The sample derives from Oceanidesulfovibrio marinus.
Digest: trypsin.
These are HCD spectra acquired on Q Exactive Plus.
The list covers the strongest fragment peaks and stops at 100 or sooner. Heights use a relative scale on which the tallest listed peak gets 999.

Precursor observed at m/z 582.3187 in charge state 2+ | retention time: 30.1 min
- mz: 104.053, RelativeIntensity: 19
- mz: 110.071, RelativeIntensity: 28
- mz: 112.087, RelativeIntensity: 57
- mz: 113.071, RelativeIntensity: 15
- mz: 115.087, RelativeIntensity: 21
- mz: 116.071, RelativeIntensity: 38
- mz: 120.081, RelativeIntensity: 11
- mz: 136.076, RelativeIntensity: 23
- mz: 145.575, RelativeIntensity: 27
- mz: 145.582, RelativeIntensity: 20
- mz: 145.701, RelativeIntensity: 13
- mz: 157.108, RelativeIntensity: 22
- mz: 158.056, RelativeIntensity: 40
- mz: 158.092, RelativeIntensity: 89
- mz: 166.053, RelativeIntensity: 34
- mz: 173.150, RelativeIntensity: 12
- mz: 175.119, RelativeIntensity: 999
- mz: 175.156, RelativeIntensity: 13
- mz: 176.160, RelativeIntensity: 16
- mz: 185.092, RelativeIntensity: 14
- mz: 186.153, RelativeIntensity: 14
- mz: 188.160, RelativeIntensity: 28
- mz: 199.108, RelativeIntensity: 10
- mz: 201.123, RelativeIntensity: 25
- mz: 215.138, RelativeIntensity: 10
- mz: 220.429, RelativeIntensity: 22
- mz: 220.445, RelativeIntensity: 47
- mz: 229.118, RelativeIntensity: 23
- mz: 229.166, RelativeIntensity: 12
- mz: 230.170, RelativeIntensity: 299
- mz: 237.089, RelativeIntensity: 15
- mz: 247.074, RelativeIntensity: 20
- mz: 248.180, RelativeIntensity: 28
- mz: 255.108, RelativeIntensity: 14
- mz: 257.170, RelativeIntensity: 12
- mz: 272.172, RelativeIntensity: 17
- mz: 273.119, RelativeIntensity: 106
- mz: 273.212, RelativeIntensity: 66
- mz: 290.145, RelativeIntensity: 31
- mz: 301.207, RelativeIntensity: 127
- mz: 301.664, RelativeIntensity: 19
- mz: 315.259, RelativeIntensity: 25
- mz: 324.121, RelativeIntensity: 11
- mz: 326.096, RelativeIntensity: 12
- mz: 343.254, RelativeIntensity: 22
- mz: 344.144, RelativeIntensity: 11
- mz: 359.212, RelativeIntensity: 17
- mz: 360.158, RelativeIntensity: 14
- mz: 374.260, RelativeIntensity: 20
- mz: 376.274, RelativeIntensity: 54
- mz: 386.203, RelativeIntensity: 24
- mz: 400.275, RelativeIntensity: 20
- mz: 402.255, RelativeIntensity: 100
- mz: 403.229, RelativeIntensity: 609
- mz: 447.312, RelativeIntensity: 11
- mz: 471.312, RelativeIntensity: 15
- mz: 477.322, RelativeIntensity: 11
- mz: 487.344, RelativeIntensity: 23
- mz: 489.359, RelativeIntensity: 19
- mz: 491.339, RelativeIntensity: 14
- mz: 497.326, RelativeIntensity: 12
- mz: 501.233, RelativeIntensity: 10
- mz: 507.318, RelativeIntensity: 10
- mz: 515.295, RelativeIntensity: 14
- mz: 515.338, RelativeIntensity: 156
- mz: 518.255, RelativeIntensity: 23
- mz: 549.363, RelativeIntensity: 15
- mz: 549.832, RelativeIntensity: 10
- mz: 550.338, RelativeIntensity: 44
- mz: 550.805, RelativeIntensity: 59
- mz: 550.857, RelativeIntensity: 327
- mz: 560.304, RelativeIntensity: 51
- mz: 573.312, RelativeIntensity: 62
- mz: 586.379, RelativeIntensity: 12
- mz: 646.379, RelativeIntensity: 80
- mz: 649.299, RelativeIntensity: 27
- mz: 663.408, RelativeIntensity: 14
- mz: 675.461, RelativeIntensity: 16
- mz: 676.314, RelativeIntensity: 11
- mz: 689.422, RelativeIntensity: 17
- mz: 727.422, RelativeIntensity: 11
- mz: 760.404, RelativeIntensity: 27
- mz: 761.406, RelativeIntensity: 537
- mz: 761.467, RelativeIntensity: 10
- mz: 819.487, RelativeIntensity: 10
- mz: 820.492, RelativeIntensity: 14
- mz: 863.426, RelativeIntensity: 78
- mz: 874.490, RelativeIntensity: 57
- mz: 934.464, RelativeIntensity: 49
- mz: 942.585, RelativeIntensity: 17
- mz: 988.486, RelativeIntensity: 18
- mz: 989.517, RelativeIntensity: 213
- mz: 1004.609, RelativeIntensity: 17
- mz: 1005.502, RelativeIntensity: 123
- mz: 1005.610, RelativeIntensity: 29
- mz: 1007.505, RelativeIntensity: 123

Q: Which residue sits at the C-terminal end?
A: R (arginine).

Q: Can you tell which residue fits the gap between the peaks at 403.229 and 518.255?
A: A gap of 115.026 fits aspartate (D), residue mass 115.027.

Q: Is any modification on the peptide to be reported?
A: Yes. The peptide carries the following: a TMT 6/10/11-plex tag on the N-terminus.

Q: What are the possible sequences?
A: [+229.1629]-ATIMDIDR
Estimated probability: 99%

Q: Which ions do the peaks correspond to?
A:
y1: 175.119
y3: 403.229
b5: 761.406
cleaved tag: 230.170
b7: 989.517
b3: 515.338
b1: 301.207
y2-NH3: 273.119
b2: 402.255
y1-NH3: 158.092
b4: 646.379
y7: 863.426
a1: 273.212
prec-H2O^2: 573.312
b6: 874.490
Imm-R-NH3: 112.087
y2: 290.145
y5: 649.299
int DI-CO: 201.123
y3-NH3: 386.203
a3: 487.344
y4: 518.255
int DI: 229.118
y1-H2O: 157.108
a2: 374.260
int MD: 247.074
Imm-M: 104.053
int IMD: 360.158
b3-H2O: 497.326
int DID: 344.144
int TI: 215.138
y4-NH3: 501.233

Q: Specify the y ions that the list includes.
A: y1, y2, y3, y4, y5 and y7.

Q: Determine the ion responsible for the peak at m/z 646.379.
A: m/z 646.379 is due to b4, that is, the first 4 residues (ATIM), charge 1+.

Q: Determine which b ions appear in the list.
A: b1, b2, b3, b4, b5, b6 and b7.

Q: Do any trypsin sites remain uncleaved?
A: None were missed.